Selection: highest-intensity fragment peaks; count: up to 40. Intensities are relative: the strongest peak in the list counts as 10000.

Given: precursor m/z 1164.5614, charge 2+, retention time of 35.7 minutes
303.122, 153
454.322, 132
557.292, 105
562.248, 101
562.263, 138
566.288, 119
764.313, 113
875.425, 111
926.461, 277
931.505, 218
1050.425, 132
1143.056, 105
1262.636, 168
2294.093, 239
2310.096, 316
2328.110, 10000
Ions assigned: 931.505 [y8+], 1262.636 [y11+ +PYA], 562.248 [b5-H2O+], 764.313 [b7-NH3+], 2328.110 [prec+]
Peptide matches:
1) TYDVTNSVDAPYASINYHIGK, probability 60%
Observed mass: 2327.108 Da

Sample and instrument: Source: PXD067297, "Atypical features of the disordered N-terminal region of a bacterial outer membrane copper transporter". Taxon: Caulobacter vibrioides NA1000. Recorded for this sample: strain: NA1000; medium: PYE. The digest was prepared with trypsin. Mass spectrometer used: timsTOF Pro.